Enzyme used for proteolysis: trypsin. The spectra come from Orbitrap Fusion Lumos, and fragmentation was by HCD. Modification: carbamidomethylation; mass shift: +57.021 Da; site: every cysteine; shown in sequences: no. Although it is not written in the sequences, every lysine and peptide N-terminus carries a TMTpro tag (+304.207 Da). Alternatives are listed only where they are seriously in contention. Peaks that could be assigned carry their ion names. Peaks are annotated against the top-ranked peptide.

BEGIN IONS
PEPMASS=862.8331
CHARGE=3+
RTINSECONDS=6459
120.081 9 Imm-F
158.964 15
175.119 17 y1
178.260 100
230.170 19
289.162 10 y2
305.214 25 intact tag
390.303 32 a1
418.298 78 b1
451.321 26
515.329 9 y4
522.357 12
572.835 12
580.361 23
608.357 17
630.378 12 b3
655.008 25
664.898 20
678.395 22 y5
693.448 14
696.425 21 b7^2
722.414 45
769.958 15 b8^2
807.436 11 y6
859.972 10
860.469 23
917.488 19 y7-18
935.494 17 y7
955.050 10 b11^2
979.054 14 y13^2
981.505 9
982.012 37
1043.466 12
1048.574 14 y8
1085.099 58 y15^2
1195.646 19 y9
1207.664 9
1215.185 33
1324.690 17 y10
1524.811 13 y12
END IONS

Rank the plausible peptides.
LPDKTVEFLQEYIINR
Confidence in the match: secure, 99%
Next best: none

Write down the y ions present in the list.
y1, y2, y4, y5, y6, y7, y8, y9, y10, y12, y13 and y15.

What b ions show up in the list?
b1, b3, b7, b8 and b11.